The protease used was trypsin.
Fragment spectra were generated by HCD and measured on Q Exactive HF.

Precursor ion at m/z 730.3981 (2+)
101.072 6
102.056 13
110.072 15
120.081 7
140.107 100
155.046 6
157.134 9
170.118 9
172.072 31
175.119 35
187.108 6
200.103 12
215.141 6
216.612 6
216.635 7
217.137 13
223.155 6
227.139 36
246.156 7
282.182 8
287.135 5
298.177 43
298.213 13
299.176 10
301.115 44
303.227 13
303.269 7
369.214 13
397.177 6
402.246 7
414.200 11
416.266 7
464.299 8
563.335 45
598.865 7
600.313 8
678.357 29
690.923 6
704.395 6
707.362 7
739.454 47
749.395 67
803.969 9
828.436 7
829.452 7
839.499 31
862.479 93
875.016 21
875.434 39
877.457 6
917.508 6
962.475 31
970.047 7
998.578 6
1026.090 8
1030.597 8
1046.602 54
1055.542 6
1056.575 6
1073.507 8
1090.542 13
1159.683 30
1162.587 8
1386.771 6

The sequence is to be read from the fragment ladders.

Precursor: m/z 730.3981; charge: 2+; neutral mass: 1458.782 Da.

y series | from C-terminus | start H2O + H+ (19.018):
y1 175.119: +156.101 = R
y2 246.156: +71.037 = A
y4 416.266: +170.110 = perhaps A + V, or G + L/I (order unknown)
y5 563.335: +147.069 = F
y6 678.357: +115.022 = D
y7 749.395: +71.038 = A
y8 862.479: +113.084 = L/I
y(n) 1046.602: +184.123 = perhaps A + L/I (order unknown)
y(n) 1159.683: +113.081 = L/I
Last y -> MH+ (whole peptide): 300.11 = perhaps H + Y, or N + W (order unknown)

Stepping through the b ions from the N-terminus, beginning from a proton (1.007):
b2 172.072: +171.065 = perhaps G + N (order unknown)
b3 301.115: +129.043 = E
b4 414.200: +113.085 = L/I

Together the steps give [gap 171.065]EL[gap 184.123]LADF[gap 170.110]AR, with each open stretch written as its mass. Each L may be isoleucine.

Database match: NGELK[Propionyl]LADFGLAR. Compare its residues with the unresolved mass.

Gap 171.065 -> NG (171.064)
Gap 184.123 -> K[Propionyl] (184.121)
Gap 170.110 -> GL (170.106)
Peptide mass: 1458.783 Da (calculated).

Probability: 90%
Assigned peaks:
  862.48 y8
  749.40 y7
  1046.60 y9
  563.34 y5
  301.12 b3
  175.12 y1
  172.07 b2
  1159.68 y10
  678.36 y6
  298.21 internal LK[Propionyl]
  102.06 E immonium
  414.20 b4
  120.08 F immonium
  416.27 y4
  246.16 y2
  155.05 b2-NH3